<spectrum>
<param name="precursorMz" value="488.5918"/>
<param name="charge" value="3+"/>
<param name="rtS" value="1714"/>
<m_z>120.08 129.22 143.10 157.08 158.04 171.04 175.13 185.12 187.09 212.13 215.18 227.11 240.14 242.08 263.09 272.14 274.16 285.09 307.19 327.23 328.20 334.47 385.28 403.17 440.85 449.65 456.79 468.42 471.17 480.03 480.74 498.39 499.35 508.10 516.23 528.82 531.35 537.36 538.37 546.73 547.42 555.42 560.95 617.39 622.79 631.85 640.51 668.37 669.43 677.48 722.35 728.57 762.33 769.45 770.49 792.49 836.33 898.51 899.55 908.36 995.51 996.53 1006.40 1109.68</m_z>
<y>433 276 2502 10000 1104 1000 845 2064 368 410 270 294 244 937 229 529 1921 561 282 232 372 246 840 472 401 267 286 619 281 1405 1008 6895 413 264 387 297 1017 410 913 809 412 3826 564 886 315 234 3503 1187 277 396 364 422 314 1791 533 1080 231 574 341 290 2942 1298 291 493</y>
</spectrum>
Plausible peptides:
- AIGINPETHQEVR [confident]
Mods: none; Formula: C62H102N20O21; Calculated mass: 1462.7528 Da; Backbone bonds with an ion: 11 of 12; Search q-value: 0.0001; Residues the ladder does not order: A1-I2
Peaks accounted for: 157.08 [y1-H2O or a2]; 175.13 [y1]; 185.12 [b2]; 242.08 [b3]; 274.16 [y2]; 385.28 [y6^2+ or y3-H2O]; 403.17 [y3]; 449.65 [y7^2+]; 498.39 [y8^2+]; 531.35 [y4]; 538.37 [a6]; 546.73 [y9-NH3^2+ or y9-H2O^2+]; 555.42 [y9^2+]; 640.51 [y11^2+]; 668.37 [y5]; 669.43 [y5 13C]; 769.45 [y6]; 770.49 [y6 13C]; 898.51 [y7]; 899.55 [y7 13C]; 995.51 [y8]; 996.53 [y8 13C]; 1109.68 [y9]

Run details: The sample was obtained from Methylorubrum extorquens PA1. Conditions of this sample: strain: PA1; material: bacterial cells; setting: in planta (Arabidopsis thaliana phyllosphere). Digestion of the proteins employed trypsin. The spectra come from Orbitrap Fusion, and fragmentation was by HCD. Fragment tolerance: 0.5 m/z.